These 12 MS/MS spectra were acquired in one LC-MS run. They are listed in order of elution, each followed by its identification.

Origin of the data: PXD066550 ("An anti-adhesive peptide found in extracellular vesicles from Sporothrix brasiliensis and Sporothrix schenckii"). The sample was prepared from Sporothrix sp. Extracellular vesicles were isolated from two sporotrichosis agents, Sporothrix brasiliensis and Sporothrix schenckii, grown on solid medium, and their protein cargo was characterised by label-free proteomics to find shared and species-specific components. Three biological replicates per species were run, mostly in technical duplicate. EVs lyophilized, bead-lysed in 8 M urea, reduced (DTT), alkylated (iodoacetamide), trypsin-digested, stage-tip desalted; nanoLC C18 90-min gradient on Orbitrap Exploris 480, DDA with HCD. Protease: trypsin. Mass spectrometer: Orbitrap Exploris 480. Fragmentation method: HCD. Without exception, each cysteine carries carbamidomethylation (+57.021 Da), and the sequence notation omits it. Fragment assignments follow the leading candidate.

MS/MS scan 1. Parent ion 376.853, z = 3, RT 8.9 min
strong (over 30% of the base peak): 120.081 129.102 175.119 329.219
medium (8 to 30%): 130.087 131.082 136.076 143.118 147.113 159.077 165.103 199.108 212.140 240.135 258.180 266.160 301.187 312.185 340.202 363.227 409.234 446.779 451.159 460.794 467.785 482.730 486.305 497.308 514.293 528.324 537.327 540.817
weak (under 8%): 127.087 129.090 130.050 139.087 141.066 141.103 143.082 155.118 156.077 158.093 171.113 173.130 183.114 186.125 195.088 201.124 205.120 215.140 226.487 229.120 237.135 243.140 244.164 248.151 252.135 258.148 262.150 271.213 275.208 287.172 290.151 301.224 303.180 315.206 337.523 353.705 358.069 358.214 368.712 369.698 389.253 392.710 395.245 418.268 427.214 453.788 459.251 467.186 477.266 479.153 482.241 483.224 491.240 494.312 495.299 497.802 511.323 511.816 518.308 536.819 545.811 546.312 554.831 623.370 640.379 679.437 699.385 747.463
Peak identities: y1 at 147.11, y2 at 275.21, y4 at 389.25, y5 at 486.31, y6 at 623.37, y6^2 at 312.19, y7^2 at 369.70, y8^2 at 427.21, y9^2 at 491.24, y1-H2O at 129.10, y1-NH3 at 130.09, y2-NH3 at 258.18, y3-NH3 at 315.21, y9-H2O^2 at 482.24, y9-NH3^2 at 482.73, Imm-F at 120.08
Possible identities: {"FQDDHPGGKK": "99%"}

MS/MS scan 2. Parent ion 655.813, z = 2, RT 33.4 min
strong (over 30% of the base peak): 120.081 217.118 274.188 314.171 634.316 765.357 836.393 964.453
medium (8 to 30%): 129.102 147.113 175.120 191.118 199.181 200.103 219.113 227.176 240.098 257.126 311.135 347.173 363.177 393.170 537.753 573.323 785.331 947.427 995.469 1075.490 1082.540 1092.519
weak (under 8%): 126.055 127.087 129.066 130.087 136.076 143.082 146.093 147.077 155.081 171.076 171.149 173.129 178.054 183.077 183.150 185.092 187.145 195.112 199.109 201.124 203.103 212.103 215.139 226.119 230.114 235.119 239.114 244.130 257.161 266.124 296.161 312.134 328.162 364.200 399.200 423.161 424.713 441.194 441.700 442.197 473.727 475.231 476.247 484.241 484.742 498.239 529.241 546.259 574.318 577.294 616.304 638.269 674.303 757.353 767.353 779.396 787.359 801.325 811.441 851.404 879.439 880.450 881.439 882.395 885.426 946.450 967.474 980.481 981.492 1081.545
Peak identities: y1 at 175.12, y2 at 274.19, y4 at 476.25, y5 at 577.29, y6 at 634.32, y7 at 765.36, y8 at 836.39, y9 at 964.45, y10 at 1092.52, b2 at 219.11, b3 at 347.17, b4 at 475.23, y2-NH3 at 257.16, y6-H2O at 616.30, y9-H2O at 946.45, y9-NH3 at 947.43, y9-H2O^2 at 473.73, y10-NH3 at 1075.49, y10-H2O^2 at 537.75, b5-NH3 at 529.24, a2 at 191.12, internal AQ at 200.10, internal QQ at 257.13, internal AQQ at 328.16, internal AQQA at 399.20, Imm-F at 120.08
Possible identities: {"FAQQAMGTSDVR": "99%"}

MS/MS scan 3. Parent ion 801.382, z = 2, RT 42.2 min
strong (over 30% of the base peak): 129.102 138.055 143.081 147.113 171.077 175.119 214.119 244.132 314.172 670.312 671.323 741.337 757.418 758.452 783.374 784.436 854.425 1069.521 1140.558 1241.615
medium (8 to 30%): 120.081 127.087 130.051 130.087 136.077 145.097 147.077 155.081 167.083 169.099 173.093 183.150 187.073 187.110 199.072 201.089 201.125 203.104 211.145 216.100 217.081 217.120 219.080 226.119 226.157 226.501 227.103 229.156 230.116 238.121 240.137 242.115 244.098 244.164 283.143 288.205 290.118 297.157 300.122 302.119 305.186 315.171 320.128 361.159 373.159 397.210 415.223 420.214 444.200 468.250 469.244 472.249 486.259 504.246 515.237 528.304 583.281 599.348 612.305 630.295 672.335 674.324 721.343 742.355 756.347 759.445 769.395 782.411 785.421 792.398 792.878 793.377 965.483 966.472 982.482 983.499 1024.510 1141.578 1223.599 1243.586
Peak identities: y1 at 147.11, y3 at 305.19, y4 at 420.21, y5 at 583.28, y6 at 670.31, y7 at 741.34, y8 at 854.43, y9 at 982.48, y10 at 1069.52, y11 at 1140.56, y12 at 1241.62, b2 at 143.08, b3 at 214.12, b4 at 361.16, y1-H2O at 129.10, y1-NH3 at 130.09, y2-NH3 at 201.13, y12-H2O at 1223.60, y12-H2O^2 at 612.31, y14-H2O^2 at 721.34, b4-CH4SO at 297.16, b6-CH4SO at 469.24, b6-H2O at 515.24, p-NH3^2 at 792.88, internal AAM(ox) at 290.12, internal AM(ox)T-H2O at 302.12, internal AM(ox)T at 320.13, Imm-Y at 136.08, p-NH3^2 iso1 at 793.38
Possible identities: {"AAAM(ox)TASQLASYDSAK": "99%"}

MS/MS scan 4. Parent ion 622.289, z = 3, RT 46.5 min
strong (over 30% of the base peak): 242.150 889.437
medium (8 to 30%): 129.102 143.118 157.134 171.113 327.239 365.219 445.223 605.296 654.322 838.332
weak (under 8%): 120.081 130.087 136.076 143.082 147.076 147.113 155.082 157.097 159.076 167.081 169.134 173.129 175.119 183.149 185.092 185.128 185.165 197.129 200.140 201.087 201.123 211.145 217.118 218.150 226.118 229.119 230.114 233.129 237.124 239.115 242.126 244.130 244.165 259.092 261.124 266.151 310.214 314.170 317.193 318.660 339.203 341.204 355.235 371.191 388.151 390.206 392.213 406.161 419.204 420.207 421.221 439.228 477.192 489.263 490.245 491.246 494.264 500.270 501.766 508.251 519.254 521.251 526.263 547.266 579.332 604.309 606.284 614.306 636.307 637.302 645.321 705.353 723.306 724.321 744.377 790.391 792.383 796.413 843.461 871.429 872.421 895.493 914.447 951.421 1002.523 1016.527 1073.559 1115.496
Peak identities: y1 at 175.12, y3 at 390.21, y4 at 521.25, y4^2 at 261.12, y6 at 723.31, y7 at 838.33, y8 at 951.42, b2 at 239.12, b4 at 439.23, b5 at 526.26, b6 at 654.32, b8 at 914.45, b4-H2O at 421.22, b5-H2O at 508.25, b6-H2O at 636.31, b6-NH3 at 637.30, b6-H2O^2 at 318.66, b11-H2O^2 at 606.28, Imm-Y at 136.08
Possible identities: {"THSLSQPYLDSDMQSR": "90%"}

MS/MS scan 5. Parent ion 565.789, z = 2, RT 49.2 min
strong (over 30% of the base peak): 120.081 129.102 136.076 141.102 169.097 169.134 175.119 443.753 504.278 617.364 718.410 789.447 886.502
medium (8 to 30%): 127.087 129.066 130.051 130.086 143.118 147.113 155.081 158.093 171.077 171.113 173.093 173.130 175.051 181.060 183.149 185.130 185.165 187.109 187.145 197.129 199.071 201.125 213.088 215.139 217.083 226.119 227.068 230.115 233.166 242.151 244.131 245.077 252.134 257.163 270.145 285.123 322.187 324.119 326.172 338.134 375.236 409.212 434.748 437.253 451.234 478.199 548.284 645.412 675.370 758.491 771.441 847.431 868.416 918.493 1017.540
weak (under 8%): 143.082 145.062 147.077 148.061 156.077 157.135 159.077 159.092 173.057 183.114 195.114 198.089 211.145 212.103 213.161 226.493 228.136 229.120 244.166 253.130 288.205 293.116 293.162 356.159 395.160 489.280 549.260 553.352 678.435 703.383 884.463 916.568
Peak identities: y1 at 175.12, y2 at 288.21, y3 at 375.24, y4 at 504.28, y5 at 617.36, y6 at 718.41, y7 at 789.45, y8 at 886.50, y8^2 at 443.75, b2 at 245.08, y1-NH3 at 158.09, y7-H2O at 771.44, y8-H2O^2 at 434.75, b2-H2O at 227.07, b3-H2O at 324.12, b4-H2O at 395.16, a2 at 217.08, internal PAT-H2O at 252.13, internal PAT at 270.15
Possible identities: {"EDPATLESLR": "99%"}

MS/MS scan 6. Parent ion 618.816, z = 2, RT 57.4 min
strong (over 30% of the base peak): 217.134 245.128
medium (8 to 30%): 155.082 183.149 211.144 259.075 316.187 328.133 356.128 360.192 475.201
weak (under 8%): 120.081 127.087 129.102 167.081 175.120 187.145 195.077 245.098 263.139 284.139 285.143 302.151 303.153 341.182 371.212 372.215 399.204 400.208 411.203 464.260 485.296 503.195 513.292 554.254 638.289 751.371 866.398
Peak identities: y1 at 175.12, y5 at 638.29, y6 at 751.37, y7 at 866.40, a2 at 129.10
Possible identities: {"GVTIDIYDNAR": "90%"}

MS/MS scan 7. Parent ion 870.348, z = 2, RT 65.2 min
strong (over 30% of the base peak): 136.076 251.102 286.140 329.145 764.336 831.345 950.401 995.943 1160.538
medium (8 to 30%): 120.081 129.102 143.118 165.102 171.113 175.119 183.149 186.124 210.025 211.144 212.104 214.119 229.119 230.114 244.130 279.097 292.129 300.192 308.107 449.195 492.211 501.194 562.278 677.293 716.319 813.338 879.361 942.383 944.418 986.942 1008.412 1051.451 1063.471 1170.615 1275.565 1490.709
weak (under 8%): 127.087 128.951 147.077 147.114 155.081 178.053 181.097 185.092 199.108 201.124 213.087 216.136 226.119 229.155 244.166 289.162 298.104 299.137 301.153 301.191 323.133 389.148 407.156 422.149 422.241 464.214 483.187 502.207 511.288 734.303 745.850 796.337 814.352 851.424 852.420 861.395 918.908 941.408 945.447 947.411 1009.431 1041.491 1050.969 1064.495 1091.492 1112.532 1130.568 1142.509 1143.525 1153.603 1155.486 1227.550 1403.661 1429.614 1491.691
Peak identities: y1 at 147.11, y6 at 796.34, y8 at 1008.41, y9 at 1155.49, b2 at 308.11, b3 at 422.15, y1-H2O at 129.10, y8-CH4SO at 944.42, y9-CH4SO at 1091.49, Imm-F at 120.08, Imm-Y at 136.08
Possible identities: {"FCNYFPDVNECM(ox)K": "90%"}

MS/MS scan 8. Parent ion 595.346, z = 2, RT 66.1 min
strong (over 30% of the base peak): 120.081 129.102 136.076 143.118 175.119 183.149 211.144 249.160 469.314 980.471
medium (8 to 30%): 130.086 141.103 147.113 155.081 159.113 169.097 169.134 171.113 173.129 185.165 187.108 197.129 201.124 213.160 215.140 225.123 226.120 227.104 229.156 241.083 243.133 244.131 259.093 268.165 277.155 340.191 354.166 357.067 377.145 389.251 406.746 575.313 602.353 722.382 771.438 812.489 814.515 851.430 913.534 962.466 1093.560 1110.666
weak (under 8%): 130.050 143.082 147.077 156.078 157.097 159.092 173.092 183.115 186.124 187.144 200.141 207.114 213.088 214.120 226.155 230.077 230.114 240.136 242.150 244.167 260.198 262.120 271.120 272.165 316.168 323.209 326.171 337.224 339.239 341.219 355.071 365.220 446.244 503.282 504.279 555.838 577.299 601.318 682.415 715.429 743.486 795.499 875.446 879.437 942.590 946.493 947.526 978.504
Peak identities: y1 at 147.11, y2 at 260.20, y4 at 503.28, y5 at 602.35, y6 at 715.43, y7 at 812.49, y7^2 at 406.75, y8 at 913.53, b2 at 277.16, y1-H2O at 129.10, y1-NH3 at 130.09, a2 at 249.16, Imm-Y at 136.08
Possible identities: {"IYTPLVENLK": "99%"}

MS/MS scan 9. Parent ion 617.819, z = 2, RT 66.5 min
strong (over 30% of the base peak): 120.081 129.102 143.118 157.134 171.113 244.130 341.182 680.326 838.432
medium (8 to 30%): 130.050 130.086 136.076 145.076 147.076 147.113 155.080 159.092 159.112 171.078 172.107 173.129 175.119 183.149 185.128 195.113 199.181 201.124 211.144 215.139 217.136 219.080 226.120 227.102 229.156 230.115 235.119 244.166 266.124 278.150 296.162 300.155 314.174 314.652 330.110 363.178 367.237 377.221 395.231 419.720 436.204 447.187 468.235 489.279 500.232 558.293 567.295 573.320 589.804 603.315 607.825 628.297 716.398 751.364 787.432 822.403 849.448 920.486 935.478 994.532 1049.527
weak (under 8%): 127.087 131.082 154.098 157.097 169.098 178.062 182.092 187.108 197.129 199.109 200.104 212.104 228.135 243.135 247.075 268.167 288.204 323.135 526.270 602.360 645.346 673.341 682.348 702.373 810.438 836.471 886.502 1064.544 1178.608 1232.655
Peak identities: y1 at 147.11, y4 at 436.20, y6 at 680.33, y7 at 751.36, y8 at 822.40, y9 at 935.48, b2 at 171.11, b3 at 300.16, y1-H2O at 129.10, y1-NH3 at 130.09, b4-H2O at 395.23, a2 at 143.12, Imm-F at 120.08
Possible identities: {"GIELAAPFSDSK": "99%"}

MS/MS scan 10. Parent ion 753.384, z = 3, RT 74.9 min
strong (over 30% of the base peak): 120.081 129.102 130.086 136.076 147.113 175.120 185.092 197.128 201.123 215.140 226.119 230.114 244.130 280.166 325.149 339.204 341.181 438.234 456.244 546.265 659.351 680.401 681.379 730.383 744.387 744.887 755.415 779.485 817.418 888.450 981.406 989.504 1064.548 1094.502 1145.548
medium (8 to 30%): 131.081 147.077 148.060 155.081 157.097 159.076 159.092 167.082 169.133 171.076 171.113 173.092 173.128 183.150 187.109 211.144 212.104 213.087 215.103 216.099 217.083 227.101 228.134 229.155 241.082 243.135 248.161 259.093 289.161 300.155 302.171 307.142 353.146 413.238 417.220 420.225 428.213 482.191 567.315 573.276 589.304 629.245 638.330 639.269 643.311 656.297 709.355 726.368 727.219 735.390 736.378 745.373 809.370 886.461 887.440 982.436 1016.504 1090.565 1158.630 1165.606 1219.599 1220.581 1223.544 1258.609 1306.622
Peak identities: y1 at 175.12, y2 at 289.16, y3 at 417.22, y4 at 546.27, y5 at 659.35, y6 at 730.38, y7 at 817.42, y8 at 888.45, y9 at 989.50, y10 at 1090.57, y11 at 1219.60, y12 at 1306.62, b2 at 159.08, b5 at 456.24, b4-H2O at 325.15, b5-H2O at 438.23, a2 at 131.08, a3 at 228.13, internal ASA-H2O at 212.10, internal ASA at 230.11, internal PQL at 339.20
Possible identities: {"SAPSISAPQLSETTASALEQNR": "99%"}

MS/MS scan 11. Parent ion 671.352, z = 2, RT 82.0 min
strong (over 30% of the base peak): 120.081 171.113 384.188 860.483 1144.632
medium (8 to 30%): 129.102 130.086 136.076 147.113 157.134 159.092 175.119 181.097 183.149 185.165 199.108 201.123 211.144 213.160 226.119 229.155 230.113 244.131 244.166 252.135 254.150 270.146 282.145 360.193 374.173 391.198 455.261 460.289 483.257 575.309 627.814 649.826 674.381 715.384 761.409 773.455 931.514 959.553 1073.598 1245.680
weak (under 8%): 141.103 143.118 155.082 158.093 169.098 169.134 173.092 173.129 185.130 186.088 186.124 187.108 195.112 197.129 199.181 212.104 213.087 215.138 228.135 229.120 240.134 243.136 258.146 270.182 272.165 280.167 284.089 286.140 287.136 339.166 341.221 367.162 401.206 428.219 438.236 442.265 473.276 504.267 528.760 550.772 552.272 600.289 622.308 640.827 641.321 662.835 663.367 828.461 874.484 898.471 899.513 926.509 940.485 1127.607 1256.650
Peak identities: y1 at 147.11, y4 at 504.27, y5 at 575.31, y6 at 674.38, y7 at 761.41, y8 at 874.48, y9 at 931.51, b3 at 282.15, y1-H2O at 129.10, y1-NH3 at 130.09, y2-H2O at 258.15, a2 at 155.08, a3 at 254.15, p-NH3^2 at 662.84
Possible identities: {"(pyro)-QAVEGLSVADLEK": "90%"}

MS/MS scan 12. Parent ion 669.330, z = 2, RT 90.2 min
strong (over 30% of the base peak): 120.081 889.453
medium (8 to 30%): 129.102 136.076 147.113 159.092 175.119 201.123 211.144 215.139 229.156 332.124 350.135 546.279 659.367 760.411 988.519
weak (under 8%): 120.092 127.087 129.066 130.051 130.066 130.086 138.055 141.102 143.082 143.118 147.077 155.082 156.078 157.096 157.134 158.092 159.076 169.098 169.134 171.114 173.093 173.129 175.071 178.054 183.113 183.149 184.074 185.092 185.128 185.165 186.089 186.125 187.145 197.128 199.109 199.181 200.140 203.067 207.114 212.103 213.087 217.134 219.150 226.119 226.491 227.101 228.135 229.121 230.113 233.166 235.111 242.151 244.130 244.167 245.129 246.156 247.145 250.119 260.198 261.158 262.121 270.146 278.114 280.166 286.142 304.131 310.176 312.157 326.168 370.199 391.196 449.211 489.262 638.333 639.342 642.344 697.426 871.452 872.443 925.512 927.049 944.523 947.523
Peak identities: y1 at 175.12, y2 at 246.16, y4 at 489.26, y5 at 546.28, y6 at 659.37, y7 at 760.41, y8 at 889.45, y9 at 988.52, b2 at 203.07, b3 at 350.14, b4 at 449.21, y1-NH3 at 158.09, y6-NH3 at 642.34, y8-H2O at 871.45, b3-H2O at 332.12, a2 at 175.07, internal LG-CO at 143.12, internal LG at 171.11, internal TL-CO at 187.15, internal TL-H2O at 197.13, internal TL at 215.14, internal FV-CO at 219.15, internal LGG at 228.14, internal FV at 247.15, Imm-F at 120.08, Imm-W at 159.09
Possible identities: {"DSFVETLGGWAR": "99%"}